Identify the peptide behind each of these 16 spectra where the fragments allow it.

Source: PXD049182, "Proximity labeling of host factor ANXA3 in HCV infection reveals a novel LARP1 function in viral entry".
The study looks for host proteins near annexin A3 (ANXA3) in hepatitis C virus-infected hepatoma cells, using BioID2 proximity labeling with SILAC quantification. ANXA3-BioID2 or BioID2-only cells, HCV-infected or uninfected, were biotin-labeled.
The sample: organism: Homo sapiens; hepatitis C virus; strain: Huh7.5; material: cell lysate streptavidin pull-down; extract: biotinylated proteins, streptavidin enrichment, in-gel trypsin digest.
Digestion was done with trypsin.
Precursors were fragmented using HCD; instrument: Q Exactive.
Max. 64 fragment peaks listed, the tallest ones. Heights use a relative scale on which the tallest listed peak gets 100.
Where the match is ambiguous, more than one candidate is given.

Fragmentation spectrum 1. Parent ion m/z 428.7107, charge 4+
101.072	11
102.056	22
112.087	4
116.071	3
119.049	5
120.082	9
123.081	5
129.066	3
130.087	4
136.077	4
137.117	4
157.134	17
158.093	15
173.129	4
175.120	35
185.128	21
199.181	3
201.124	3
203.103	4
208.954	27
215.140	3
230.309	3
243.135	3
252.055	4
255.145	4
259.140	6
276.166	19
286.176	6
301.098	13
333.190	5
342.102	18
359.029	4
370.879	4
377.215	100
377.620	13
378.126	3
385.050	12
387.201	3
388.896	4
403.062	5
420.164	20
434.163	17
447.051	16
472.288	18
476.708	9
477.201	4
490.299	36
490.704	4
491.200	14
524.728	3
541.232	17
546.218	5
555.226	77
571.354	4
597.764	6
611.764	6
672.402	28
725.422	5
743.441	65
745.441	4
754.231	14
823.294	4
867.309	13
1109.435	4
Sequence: GAGTNEDALIEILTTR, carrying a calcium ion in place of two protons (+37.947 Da) at an undetermined site - highly likely
Annotated peaks: a2 101.072, imm. E 102.056, imm. R-NH3 112.087, b2 129.066, a3 158.093, y1 175.120, y2-NH3 259.140, y2 276.166, y3 377.215, y4-H2O 472.288, y4 490.299, b8 754.231, b9 867.309, b11 1109.435

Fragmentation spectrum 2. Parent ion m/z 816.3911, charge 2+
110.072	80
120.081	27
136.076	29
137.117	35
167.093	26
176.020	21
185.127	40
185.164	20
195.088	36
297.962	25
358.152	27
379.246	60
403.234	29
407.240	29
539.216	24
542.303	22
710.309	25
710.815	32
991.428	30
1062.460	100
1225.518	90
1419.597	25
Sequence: VIGHYAGEDATDAFR(+10.01) - highly likely
Modifications: a heavy SILAC label on R15 | Calculated mass: 1630.7615 Da | Matched intensity: 77%
Annotated peaks: imm. H 110.072, imm. F 120.081, imm. Y 136.076, GH-CO internal 167.093, y1 185.127, a2 185.164, GH internal 195.088, GHY internal 358.152, y3 403.234, b4 407.240, y13 2+ 710.309, y13 2+ 13C 710.815, y9 991.428, y10 1062.460, y11 1225.518, y13 1419.597

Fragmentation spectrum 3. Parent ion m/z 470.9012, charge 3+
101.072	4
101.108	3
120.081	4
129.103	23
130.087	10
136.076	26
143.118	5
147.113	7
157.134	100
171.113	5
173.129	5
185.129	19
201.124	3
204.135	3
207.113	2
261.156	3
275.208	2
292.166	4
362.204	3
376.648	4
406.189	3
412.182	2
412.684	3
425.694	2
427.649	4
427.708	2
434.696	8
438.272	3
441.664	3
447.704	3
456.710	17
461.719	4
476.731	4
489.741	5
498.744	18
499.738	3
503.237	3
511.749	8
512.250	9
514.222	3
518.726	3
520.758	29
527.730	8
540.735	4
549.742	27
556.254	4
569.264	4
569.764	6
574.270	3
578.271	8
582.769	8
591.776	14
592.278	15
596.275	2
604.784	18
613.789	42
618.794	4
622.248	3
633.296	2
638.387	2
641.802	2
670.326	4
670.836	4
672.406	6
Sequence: AIADTGANVVVTGGK with a calcium ion in place of two protons (+37.947 Da); the site is not settled - highly likely
Annotated peaks: imm. K 101.108, y1-H2O 129.103, y1-NH3 130.087, y1 147.113, a2 157.134, b2 185.129, y2 204.135, y3 261.156, y4 362.204, y12-H2O 2+ 569.264, y12 2+ 578.271, y13-H2O 2+ 604.784, y13 2+ 613.789, y14 2+ 670.326

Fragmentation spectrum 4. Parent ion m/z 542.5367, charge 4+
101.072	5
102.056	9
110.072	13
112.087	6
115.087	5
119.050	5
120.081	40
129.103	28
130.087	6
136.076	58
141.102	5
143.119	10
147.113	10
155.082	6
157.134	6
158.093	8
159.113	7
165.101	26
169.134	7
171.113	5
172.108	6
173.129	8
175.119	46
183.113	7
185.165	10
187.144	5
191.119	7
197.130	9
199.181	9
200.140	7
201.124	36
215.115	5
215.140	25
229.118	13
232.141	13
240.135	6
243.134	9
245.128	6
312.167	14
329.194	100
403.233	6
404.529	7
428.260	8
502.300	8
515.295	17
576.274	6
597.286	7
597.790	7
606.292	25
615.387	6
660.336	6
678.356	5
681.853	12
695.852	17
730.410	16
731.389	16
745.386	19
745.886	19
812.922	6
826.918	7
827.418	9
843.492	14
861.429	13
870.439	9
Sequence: DLEKPFLLPVEAVYSVPGR with a potassium ion in place of a proton (+37.956 Da); the site is not settled - highly likely
Annotated peaks: imm. E 102.056, imm. R-NH3 112.087, imm. F 120.081, imm. Y 136.076, AV-CO internal 143.119, PG internal 155.082, y1-NH3 158.093, y3 2+ 165.101, PV-CO internal 169.134, AV internal 171.113, y1 175.119, PV internal 197.130, a2 201.124, y2-NH3 215.115, LE-CO internal 215.140, b2 229.118, y2 232.141, LE internal 243.134, PF internal 245.128, y3-NH3 312.167, y3 329.194, y4 428.260, y5 515.295, y11-H2O 2+ 597.286, y11-NH3 2+ 597.790, y11 2+ 606.292, b11 2+ 660.336, y6 678.356, b12 2+ 695.852, b13 2+ 745.386, b13 2+ 13C 745.886, b14 2+ 826.918, b14 2+ 13C 827.418, b15-H2O 2+ 861.429, b15 2+ 870.439

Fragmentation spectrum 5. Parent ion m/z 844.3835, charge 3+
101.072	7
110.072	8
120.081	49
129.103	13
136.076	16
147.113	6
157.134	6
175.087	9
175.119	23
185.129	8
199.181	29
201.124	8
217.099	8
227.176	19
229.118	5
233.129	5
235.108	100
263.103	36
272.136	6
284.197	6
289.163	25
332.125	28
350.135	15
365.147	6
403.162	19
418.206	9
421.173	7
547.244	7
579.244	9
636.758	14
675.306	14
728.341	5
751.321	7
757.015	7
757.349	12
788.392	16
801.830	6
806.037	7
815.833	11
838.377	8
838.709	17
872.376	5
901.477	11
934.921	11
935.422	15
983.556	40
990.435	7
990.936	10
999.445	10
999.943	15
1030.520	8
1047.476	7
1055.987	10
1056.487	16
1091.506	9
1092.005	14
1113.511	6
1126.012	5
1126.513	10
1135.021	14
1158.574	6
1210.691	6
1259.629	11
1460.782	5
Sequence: DFSALESQLQDTQELLQEENR with a potassium ion in place of a proton (+37.956 Da) (unlocalised) - highly likely
Annotated peaks: imm. Q 101.072, imm. F 120.081, AL-CO internal 157.134, y1 175.119, AL internal 185.129, LL-CO internal 199.181, LL internal 227.176, a2 235.108, b2 263.103, y2-NH3 272.136, y2 289.163, b3-H2O 332.125, b3 350.135, b4-H2O 403.162, y3 418.206, b4 421.173, y4 547.244, y5 675.306, y19 3+ 757.015, y19 3+ 13C 757.349, y6 788.392, y20 3+ 806.037, p-H2O 3+ 838.377, p-NH3 3+ 838.709, y7 901.477, y15 2+ 934.921, y15 2+ 13C 935.422, y16-H2O 2+ 990.435, y16-NH3 2+ 990.936, y16 2+ 999.445, y16 2+ 13C 999.943, y8 1030.520, y17-NH3 2+ 1047.476, y17 2+ 1055.987, y17 2+ 13C 1056.487, y18 2+ 1091.506, y18 2+ 13C 1092.005, y19-H2O 2+ 1126.012, y19-NH3 2+ 1126.513, y19 2+ 1135.021, y9 1158.574, y10 1259.629

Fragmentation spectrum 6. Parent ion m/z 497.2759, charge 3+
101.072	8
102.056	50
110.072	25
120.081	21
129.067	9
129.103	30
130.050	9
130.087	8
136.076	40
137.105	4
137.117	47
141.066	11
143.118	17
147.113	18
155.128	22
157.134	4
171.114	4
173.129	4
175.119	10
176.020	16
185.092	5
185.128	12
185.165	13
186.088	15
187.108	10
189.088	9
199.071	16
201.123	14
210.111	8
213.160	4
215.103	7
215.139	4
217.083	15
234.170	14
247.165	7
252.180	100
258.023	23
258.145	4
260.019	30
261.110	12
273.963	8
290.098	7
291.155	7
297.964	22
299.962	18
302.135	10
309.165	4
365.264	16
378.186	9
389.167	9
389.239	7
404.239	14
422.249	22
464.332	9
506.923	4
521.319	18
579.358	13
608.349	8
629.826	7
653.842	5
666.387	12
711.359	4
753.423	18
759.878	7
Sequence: DGK(+8.01)LVSESSDVLPK(+8.01) - almost certain
Modifications: a heavy SILAC label on K3 and a heavy SILAC label on K14 | Calculated mass: 1488.8006 Da | Matched intensity: 43%
Annotated peaks: imm. E 102.056, y1-H2O 137.117, y1 155.128, y2-H2O 234.170, y2 252.180, SSD internal 290.098, b3-H2O 291.155, SDV internal 302.135, b3 309.165, y3 365.264, SSDV internal 389.167, b4-H2O 404.239, b4 422.249, y4 464.332, b5 521.319, y5 579.358, b6 608.349, y6 666.387, y7 753.423

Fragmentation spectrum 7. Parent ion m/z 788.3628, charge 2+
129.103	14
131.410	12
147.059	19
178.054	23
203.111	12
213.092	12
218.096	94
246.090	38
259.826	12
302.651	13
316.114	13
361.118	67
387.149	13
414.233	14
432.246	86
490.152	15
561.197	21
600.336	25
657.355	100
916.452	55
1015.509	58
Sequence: (+43.01)-MADEAVC(+57.02)VGPAPTSK - highly likely
Modifications: carbamylation on the N-terminus and carbamidomethylation on C7 | Calculated mass: 1574.7069 Da | Matched intensity: 88%
Annotated peaks: y1-H2O 129.103, a1 147.059, a2 218.096, b2 246.090, ADE internal 316.114, b3 361.118, ADEA internal 387.149, y4-H2O 414.233, y4 432.246, b4 490.152, b5 561.197, y6 600.336, y7 657.355, y9 916.452, y10 1015.509

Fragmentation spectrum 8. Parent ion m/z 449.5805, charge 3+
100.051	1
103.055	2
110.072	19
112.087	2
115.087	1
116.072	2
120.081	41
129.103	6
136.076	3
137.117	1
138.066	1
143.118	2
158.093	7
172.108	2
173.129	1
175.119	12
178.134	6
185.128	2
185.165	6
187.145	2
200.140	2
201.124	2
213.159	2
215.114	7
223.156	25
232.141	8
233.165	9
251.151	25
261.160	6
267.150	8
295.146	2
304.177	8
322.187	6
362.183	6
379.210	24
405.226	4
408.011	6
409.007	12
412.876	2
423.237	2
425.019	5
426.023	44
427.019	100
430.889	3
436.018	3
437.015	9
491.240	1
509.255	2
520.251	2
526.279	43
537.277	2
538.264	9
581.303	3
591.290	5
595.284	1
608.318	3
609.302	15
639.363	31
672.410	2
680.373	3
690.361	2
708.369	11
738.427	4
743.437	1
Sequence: HIATN(+0.98)AVLFFGR - almost certain
Modifications: deamidation on N5 | Calculated mass: 1345.7143 Da | Matched intensity: 61%
Annotated peaks: imm. H 110.072, imm. R-NH3 112.087, imm. F 120.081, y1-NH3 158.093, y1 175.119, IA internal 185.128, VL-CO internal 185.165, VL internal 213.159, y2-NH3 215.114, a2 223.156, y2 232.141, LF-CO internal 233.165, b2 251.151, LF internal 261.160, FF-CO internal 267.150, FF internal 295.146, b3-H2O 304.177, b3 322.187, y3-NH3 362.183, y3 379.210, b4-H2O 405.226, b4 423.237, y4-NH3 509.255, b5-H2O 520.251, y4 526.279, b5 538.264, a6 581.303, b6-H2O 591.290, b6 609.302, y5 639.363, a7 680.373, b7-H2O 690.361, b7 708.369, y6 738.427

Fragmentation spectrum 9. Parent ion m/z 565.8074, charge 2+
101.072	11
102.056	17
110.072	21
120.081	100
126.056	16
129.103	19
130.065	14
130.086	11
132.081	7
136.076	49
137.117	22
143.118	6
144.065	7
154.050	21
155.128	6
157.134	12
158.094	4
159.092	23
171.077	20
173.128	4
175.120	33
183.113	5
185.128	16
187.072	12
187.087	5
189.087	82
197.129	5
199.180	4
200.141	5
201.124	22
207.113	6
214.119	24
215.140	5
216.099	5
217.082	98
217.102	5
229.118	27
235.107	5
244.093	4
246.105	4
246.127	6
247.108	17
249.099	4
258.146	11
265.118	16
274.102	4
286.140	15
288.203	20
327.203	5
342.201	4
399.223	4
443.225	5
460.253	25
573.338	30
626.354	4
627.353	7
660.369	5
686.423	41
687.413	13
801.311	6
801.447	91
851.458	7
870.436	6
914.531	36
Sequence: SEIDLLD(+57.02)IR - highly likely
Modifications: carbamidomethylation on D7 | Calculated mass: 1129.5979 Da | Matched intensity: 49%
Annotated peaks: imm. E 102.056, y1-NH3 158.094, y1 175.120, a2 189.087, ID-CO internal 201.124, b2 217.082, ID internal 229.118, LD(+57.02)-CO internal 258.146, LD(+57.02) internal 286.140, y2 288.203, IDL internal 342.201, LLD(+57.02) internal 399.223, y3-NH3 443.225, y3 460.253, y4 573.338, y5 686.423, y6 801.447, y7 914.531

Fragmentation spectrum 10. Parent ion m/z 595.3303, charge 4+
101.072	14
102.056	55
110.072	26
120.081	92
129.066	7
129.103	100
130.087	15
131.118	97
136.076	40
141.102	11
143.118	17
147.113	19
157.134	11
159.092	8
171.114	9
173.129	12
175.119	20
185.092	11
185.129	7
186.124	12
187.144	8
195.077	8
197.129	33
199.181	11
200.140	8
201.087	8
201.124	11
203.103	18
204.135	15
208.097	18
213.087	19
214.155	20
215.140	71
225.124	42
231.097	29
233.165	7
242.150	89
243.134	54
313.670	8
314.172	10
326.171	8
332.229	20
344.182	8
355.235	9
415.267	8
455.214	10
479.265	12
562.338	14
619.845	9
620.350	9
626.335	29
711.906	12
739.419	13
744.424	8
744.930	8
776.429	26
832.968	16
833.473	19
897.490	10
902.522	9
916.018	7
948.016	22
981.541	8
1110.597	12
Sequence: LQLETEIEALKEELLFM(+15.99)K(+57.02)K - more likely than not
Annotated peaks: imm. Q 101.072, imm. E 102.056, imm. F 120.081, y1-H2O 129.103, y1-NH3 130.087, y1 147.113, a2 214.155, b2-NH3 225.124, b2 242.150, y4 2+ 313.670, IEA internal 314.172, LET-H2O internal 326.171, y2 332.229, LET internal 344.182, b3 355.235, y3-CH4SO 415.267, y3 479.265, y4-CH4SO 562.338, y9 2+ 619.845, y9 2+ 13C 620.350, y4 626.335, y11 2+ 711.906, y5 739.419, y12-CH4SO 2+ 744.424, y12-CH4SO 2+ 13C 744.930, y12 2+ 776.429, y13 2+ 832.968, y13 2+ 13C 833.473, y14 2+ 897.490, y15-CH4SO 2+ 916.018, y15 2+ 948.016, y7 981.541, y8 1110.597

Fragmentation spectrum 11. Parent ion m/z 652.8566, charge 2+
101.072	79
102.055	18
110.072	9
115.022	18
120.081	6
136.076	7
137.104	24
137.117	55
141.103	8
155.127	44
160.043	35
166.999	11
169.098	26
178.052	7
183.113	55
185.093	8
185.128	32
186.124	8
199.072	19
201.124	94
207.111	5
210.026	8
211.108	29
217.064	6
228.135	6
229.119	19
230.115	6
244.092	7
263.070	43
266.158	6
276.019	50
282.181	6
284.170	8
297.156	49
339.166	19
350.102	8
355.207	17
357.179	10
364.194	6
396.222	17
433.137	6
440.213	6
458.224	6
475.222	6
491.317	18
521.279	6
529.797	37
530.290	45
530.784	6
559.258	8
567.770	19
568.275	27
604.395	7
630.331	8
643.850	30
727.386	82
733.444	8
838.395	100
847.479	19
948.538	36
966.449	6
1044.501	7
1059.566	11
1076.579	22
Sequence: EVQTNELK(+8.01)AEK(+8.01) - almost certain
Modifications: a heavy SILAC label on K8 and a heavy SILAC label on K11 | Calculated mass: 1303.6954 Da | Matched intensity: 44%
Annotated peaks: imm. Q 101.072, a1 102.055, y1-H2O 137.117, y1 155.127, a2 201.124, b2-H2O 211.108, b2 229.119, y2-H2O 266.158, y2 284.170, b3-H2O 339.166, y3 355.207, b3 357.179, b4-H2O 440.213, b4 458.224, y4 491.317, y9-H2O 2+ 529.797, y9-NH3 2+ 530.290, y5 604.395, p-H2O 2+ 643.850, y6 733.444, y7 847.479, y8 948.538, y9-NH3 1059.566

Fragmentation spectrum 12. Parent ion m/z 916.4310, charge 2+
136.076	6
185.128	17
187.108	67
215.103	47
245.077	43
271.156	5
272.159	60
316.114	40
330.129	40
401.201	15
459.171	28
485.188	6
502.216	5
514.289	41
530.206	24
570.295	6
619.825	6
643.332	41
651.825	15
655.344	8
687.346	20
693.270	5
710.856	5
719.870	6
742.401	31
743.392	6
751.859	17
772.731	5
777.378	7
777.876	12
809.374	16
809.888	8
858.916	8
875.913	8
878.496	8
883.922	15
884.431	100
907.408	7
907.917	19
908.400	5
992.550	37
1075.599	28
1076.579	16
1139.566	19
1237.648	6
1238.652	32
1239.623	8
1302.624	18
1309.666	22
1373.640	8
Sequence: DVDEAYM(+15.99)NK(+8.01)VELESR(+10.01) - almost certain
Modifications: oxidation on M7, a heavy SILAC label on K9 and a heavy SILAC label on R15 | Calculated mass: 1830.8425 Da | Matched intensity: 85%
Annotated peaks: imm. Y 136.076, y1 185.128, a2 187.108, b2 215.103, DE internal 245.077, y2 272.159, DEA internal 316.114, b3 330.129, y3 401.201, b4 459.171, a5 502.216, y4 514.289, b5 530.206, y9 2+ 570.295, y10-CH4SO 2+ 619.825, y5 643.332, y10 2+ 651.825, y11-CH4SO 2+ 655.344, y11 2+ 687.346, b6 693.270, y12-CH4SO 2+ 719.870, y6 742.401, y12 2+ 751.859, y13-CH4SO 2+ 777.378, y13-CH4SO 2+ 13C 777.876, y13 2+ 809.374, y14 2+ 858.916, y7 878.496, p-CH4SO 2+ 884.431, p-H2O 2+ 907.408, p-NH3 2+ 907.917, y8 992.550, y9 1139.566, y10-CH4SO 1238.652, y10 1302.624

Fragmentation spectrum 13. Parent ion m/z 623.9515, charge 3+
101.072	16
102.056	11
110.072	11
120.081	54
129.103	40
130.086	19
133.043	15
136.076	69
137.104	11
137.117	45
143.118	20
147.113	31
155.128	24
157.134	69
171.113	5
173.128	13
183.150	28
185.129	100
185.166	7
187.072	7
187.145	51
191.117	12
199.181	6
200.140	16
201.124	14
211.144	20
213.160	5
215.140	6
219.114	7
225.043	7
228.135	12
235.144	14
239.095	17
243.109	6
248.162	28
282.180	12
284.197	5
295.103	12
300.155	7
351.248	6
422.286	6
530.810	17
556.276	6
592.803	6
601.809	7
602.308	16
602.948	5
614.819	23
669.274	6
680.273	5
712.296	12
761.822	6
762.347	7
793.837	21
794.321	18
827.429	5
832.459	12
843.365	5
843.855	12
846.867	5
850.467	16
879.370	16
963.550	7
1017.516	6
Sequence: IAVYSC(+57.02)PFDGM(+15.99)ITETK + a sodium ion in place of a proton (+21.982 Da) (site open) - less likely
Annotated peaks: imm. E 102.056, imm. F 120.081, y1-H2O 129.103, y1-NH3 130.086, imm. C(cam) 133.043, imm. Y 136.076, y1 147.113, a2 157.134, b2 185.129, y2 248.162, b3 284.197, y12 2+ 712.296, y13 2+ 793.837, y14 2+ 843.365

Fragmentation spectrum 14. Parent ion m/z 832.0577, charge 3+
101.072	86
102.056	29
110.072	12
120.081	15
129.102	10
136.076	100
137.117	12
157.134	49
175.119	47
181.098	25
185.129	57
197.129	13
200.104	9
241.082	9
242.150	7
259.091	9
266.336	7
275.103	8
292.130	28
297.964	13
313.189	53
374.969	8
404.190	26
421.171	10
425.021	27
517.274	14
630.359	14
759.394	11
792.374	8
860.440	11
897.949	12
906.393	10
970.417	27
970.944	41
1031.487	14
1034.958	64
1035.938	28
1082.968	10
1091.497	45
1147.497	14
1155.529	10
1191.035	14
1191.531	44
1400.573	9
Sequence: IAQLEEELEEEQGNTELINDR with a sodium ion in place of a proton (+21.982 Da); the site is not settled - highly likely
Annotated peaks: imm. Q 101.072, imm. E 102.056, a2 157.134, y1 175.119, b2 185.129, AQ internal 200.104, EE-H2O internal 241.082, QL internal 242.150, EE internal 259.091, b3 313.189, y3 404.190, y4 517.274, y5 630.359, y6 759.394, y7 860.440, y16 2+ 970.417, y17 2+ 1034.958, y18-NH3 2+ 1082.968, y18 2+ 1091.497, y19 2+ 1155.529, y20 2+ 1191.035

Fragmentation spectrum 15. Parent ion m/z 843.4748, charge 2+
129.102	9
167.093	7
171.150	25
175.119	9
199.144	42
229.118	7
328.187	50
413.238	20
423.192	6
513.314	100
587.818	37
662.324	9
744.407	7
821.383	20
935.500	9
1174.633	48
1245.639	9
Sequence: VVEIAPAAH(+57.02)LDPQLR - less likely; alternatively VVEIAPAAHLD(+57.02)PQLR - less likely
The site of the modification is ambiguous.
Annotated peaks (best match): a2 171.150, y1 175.119, b2 199.144, VE internal 229.118, b3 328.187, VEIA internal 413.238, y4 513.314, y10 2+ 587.818, PAAH(+57.02)LD internal 662.324, y13 2+ 744.407, y7 935.500, y10 1174.633

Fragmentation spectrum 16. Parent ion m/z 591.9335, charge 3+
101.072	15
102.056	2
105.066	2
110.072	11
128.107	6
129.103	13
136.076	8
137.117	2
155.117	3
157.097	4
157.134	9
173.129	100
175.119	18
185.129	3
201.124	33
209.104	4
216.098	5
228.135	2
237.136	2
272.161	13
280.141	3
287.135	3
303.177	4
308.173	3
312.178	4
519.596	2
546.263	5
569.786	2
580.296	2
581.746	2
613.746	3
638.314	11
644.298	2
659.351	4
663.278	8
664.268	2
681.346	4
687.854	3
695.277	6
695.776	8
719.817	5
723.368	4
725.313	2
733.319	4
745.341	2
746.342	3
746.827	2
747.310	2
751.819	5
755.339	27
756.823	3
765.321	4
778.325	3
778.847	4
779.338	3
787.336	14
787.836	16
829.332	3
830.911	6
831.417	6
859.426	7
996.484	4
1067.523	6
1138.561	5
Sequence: TVAIYSEQDTGQM(+15.99)HR + a sodium ion in place of a proton (+21.982 Da) (site open) - highly likely
Annotated peaks: imm. Q 101.072, imm. H 110.072, imm. Y 136.076, AI-CO internal 157.134, a2 173.129, y1 175.119, AI internal 185.129, b2 201.124, b3 272.161, TGQ internal 287.135, y2 312.178, y5-CH4SO 580.296, y10-CH4SO 2+ 581.746, y10 2+ 613.746, y5 644.298, y11-CH4SO 2+ 663.278, y6-CH4SO 681.346, y11 2+ 695.277, y11 2+ 13C 695.776, y12-CH4SO 2+ 719.817, y6 745.341, y12 2+ 751.819, y13-CH4SO 2+ 755.339, y13 2+ 787.336, y13 2+ 13C 787.836